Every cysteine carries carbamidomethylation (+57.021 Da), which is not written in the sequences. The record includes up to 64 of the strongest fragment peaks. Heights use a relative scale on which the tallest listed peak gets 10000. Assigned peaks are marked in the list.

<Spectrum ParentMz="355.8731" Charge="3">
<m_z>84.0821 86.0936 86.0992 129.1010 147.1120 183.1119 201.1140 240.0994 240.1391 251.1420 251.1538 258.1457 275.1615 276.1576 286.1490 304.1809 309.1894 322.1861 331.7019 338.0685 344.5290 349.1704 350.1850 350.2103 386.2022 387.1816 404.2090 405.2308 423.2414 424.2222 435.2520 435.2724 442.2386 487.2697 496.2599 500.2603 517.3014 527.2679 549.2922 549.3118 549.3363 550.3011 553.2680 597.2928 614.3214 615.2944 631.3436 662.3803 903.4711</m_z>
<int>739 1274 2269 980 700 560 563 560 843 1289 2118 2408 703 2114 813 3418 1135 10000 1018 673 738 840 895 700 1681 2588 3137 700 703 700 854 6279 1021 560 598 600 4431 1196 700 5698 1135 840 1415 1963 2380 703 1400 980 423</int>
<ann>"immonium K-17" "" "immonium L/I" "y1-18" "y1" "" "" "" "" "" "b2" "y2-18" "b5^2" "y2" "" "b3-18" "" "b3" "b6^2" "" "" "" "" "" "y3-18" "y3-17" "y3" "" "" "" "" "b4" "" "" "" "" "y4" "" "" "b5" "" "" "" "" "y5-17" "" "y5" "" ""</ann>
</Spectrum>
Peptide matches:
1. HLALNLQEK (confidence 99%)
Modifications: none
Explained intensity: 68%
Bond coverage: 7 of 8
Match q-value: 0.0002
Organism: Homo sapiens
Order taken from the database: H1-L2

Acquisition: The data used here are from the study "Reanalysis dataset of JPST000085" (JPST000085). Sample species: Homo sapiens. The sample: strain: 585A1 induced pluripotent stem cell line; material: cells. Protein cleavage by trypsin. What were the spectra measured on? TripleTOF 5600.